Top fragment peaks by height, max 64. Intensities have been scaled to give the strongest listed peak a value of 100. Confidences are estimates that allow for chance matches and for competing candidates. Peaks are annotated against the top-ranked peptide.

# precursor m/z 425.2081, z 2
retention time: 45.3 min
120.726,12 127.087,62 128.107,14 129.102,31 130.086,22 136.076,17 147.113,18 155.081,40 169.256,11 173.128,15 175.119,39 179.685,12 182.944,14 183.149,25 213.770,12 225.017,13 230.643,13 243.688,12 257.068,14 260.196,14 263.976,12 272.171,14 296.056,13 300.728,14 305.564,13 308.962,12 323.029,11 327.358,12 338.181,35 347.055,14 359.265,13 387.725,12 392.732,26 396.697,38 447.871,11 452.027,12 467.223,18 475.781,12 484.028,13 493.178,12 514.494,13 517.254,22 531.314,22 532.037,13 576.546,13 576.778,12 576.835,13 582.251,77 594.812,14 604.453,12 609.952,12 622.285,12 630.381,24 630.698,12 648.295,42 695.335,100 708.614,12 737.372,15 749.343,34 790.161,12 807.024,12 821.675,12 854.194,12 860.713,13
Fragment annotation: [(175.119, "y1"), (338.181, "y2"), (467.223, "y3"), (582.251, "y4"), (695.335, "y5"), (396.697, "y6++"), (155.081, "b2"), (127.087, "a2"), (136.076, "imm Y")]
Best candidate: GPLDEYR
Estimated confidence: very high
Not ruled out: none found
Molecular formula: C37H56N10O13
Precursor error: -1.4 ppm
Intensity explained: 34%
Bond coverage: 6 of 6
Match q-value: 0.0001
Precursor neutral mass: 848.402 Da
Order taken from the database: none

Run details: The analysed material came from Chlamydomonas reinhardtii. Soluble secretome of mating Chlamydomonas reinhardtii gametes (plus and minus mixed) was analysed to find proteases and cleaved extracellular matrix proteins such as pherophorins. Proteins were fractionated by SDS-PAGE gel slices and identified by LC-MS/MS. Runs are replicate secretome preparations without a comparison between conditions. Sample details: material: soluble secretome of mating gametes; extract: SDS-PAGE gel slice, tryptic digest. Cleaved with trypsin. Data were collected on Orbitrap Fusion.